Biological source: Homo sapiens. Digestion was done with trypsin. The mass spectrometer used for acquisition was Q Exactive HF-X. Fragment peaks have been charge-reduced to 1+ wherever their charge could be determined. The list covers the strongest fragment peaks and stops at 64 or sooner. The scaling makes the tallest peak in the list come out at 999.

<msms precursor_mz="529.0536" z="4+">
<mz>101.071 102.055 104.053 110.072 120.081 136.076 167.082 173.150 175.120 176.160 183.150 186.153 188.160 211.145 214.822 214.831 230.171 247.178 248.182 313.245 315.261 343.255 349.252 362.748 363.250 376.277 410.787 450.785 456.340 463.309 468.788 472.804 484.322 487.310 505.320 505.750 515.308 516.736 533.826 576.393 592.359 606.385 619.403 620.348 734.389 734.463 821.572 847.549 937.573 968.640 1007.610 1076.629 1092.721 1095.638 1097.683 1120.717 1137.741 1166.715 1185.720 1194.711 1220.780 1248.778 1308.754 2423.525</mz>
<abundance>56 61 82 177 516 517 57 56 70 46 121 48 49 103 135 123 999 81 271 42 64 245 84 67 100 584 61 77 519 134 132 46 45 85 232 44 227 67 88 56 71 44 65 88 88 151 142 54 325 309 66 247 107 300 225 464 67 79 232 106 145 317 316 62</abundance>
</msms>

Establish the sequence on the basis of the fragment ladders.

The precursor at m/z 529.0536 with charge 4+ has a neutral mass of 2112.185 Da.

y ions, from the C-terminus, starting at water plus a proton (19.018):
y1 376.277: +357.259 = K(+229.16)
y2 505.320: +129.043 = E
y3 620.348: +115.028 = D
y4 734.389: +114.041 = N
Step from the final y ion to the whole peptide (MH+): 1378.80 = residues not identified by this step

With a proton (1.007) as the starting point, the b ladder from the N-terminus reads:
b1 343.255: +342.248 = L/I with the terminal +229.16
b2 456.340: +113.085 = L/I
b3 619.403: +163.063 = Y
b? 1120.717: +501.314 = residues not identified by this step
b? 1248.778: +128.061 = Q

The complement of y 734.389 lies 131.03 from b 1248.778: M

Together the steps give [TMT6plex]-LLY(501.314 Da)QMNDEK[TMT6plex], with each open stretch written as its mass. Read L as L or I.

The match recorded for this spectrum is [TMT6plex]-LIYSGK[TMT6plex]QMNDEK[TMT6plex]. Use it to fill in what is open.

501.314 Da is SGK[TMT6plex], whose residues add up to 501.311.
Calculated mass 2112.186 Da; observed 2112.185 Da.

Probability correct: 0.99
Identified fragments: {"101.07": "Q immonium", "102.06": "E immonium", "104.05": "M immonium", "136.08": "Y immonium", "230.17": "whole tag", "315.26": "a1", "343.26": "b1", "376.28": "y1", "456.34": "b2", "487.31": "y2-H2O", "505.32": "y2", "619.40": "b3", "620.35": "y3", "734.39": "y4", "1092.72": "a6", "1120.72": "b6", "1220.78": "a7", "1248.78": "b7"}